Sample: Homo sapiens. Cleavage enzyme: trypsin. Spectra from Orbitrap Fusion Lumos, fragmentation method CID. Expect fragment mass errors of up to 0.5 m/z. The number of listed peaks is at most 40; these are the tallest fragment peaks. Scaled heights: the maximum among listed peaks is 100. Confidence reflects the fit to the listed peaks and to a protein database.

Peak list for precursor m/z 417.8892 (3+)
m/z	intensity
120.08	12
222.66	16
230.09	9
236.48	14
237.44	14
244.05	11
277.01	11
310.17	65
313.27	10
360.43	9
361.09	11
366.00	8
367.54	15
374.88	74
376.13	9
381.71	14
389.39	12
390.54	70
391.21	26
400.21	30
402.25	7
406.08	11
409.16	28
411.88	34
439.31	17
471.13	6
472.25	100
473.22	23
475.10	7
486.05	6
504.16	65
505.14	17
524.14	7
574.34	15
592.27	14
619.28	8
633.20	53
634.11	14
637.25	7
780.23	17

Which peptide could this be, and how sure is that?
- NK(+229.16)FEEAER, very strong, 98%

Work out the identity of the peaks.
120.08: Imm-F, 310.17: b3 2+, 374.88: b4 2+, 381.71: y6-H2O 2+, 390.54: y6 2+, 411.88: precursor-H2O 3+, 439.31: b5 2+, 472.25: b2, 473.22: b2 isotope, 475.10: b6 2+, 504.16: y4, 505.14: y4 isotope, 619.28: b3, 633.20: y5, 634.11: y5 isotope, 780.23: y6